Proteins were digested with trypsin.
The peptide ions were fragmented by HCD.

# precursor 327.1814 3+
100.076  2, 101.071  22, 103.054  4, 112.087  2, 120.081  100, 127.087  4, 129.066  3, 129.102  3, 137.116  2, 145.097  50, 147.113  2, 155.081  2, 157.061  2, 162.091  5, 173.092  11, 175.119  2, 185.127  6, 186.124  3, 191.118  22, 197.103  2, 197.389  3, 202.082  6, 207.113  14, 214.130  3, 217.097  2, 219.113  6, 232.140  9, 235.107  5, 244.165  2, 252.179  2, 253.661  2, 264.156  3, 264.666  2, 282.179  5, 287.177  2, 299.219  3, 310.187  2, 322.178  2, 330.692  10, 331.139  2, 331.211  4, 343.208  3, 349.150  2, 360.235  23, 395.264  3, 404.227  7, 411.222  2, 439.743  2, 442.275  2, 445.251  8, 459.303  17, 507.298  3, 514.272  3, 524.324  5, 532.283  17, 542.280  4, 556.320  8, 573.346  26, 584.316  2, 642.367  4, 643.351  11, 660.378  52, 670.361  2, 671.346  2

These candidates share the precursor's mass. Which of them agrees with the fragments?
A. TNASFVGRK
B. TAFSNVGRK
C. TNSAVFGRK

B fits best. How many b and y ions match? 4 for A, 10 for B and 4 for C.

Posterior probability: 99%
Annotated peaks: y1 147.11; y3 360.24; y4 459.30; y5 573.35; y5(2+) 287.18; y6 660.38; y6(2+) 330.69; y7(2+) 404.23; y8(2+) 439.74; b2 173.09; y1-H2O 129.10; y3-NH3 343.21; y4-NH3 442.28; y5-NH3 556.32; y6-H2O 642.37; y6-NH3 643.35; y6-NH3(2+) 322.18; b2-H2O 155.08; a2 145.10; internal AF-CO 191.12; internal SN 202.08; internal FS-CO 207.11; internal GR 214.13; internal FS-H2O 217.10; internal AF 219.11; internal FS 235.11; internal FSN-H2O 331.14; internal FSN 349.15; R-NH3 immonium 112.09; F immonium 120.08